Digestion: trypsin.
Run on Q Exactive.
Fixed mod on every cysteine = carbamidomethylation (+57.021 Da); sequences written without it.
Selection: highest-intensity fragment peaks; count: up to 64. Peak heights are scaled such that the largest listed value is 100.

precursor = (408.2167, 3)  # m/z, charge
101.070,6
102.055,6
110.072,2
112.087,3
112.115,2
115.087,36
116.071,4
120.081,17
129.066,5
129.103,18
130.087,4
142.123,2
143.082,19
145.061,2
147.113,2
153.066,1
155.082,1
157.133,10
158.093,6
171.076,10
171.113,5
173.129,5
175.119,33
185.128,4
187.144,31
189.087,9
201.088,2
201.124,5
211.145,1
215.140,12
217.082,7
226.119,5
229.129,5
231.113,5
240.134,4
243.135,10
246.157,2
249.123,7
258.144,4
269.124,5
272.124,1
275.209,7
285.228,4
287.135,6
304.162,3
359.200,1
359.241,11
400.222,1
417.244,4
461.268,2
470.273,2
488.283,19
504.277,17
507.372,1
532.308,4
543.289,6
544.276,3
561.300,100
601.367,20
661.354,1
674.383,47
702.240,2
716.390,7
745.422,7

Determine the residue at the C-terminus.
K (lysine).

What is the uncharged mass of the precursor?
Computed: 1221.628 Da. Method: (m/z − 1.00728) × 3.

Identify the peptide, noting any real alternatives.
TIEFAEAADKK
How sure: almost certain
Other candidates: none

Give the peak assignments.
561.300 y10^2+; 187.144 a2; 129.103 y1-H2O; 120.081 F immonium; 215.140 b2; 275.209 y2; 102.055 E immonium; 130.087 y1-NH3; 258.144 y5-NH3^2+; 532.308 y5; 544.276 b5-H2O; 147.113 y1; 461.268 y4; 661.354 y6; 272.124 int(AEA)
Further peaks fit a co-eluting peptide: AALGSLER, 2+, precursor 408.73. Ions: 143.082 b2; 175.119 y1; 304.162 y2; 400.222 b5; 417.244 y3; 504.277 y4; 674.383 y6; 745.422 y7